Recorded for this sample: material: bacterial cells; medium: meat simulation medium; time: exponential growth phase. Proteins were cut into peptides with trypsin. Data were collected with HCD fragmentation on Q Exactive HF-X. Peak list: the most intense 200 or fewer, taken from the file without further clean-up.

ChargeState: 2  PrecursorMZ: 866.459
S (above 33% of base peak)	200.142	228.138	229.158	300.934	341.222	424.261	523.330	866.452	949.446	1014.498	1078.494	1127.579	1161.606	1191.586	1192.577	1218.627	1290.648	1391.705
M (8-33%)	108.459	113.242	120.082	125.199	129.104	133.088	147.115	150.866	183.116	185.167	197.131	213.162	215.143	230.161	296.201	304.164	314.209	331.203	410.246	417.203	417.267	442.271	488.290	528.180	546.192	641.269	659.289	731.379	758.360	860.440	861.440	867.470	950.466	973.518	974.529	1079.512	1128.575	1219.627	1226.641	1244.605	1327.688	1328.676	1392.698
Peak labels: 304.164: y2, 488.290: y4, 731.379: y6, 949.446: y8, 1078.494: y9, 1191.586: y10, 1290.648: y11, 1391.705: y12, 228.138: b2, 341.222: b3, 442.271: b4, 1244.605: b11, 1014.498: y9-CH4SO, 1127.579: y10-CH4SO, 424.261: b4-H2O, 523.330: b5-H2O, 1226.641: b11-H2O, 200.142: a2, 185.167: internal VL-CO, 197.131: internal LT-H2O, 213.162: internal VL, 215.143: internal LT, 296.201: internal LTV-H2O, 314.209: internal LTV, 1128.575: y10-CH4SO isotope, 1392.698: y12 isotope
Best hit: NLLTVLEM(+15.99)ANEALER, very strong
Calculated mass: 1730.8873 Da
Bond coverage: 9 of 14
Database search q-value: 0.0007
Measured neutral mass: 1730.903 Da
Residues whose order the peaks leave open: N1-L2, M8-A9, N10-E11, A12-L13, E14-R15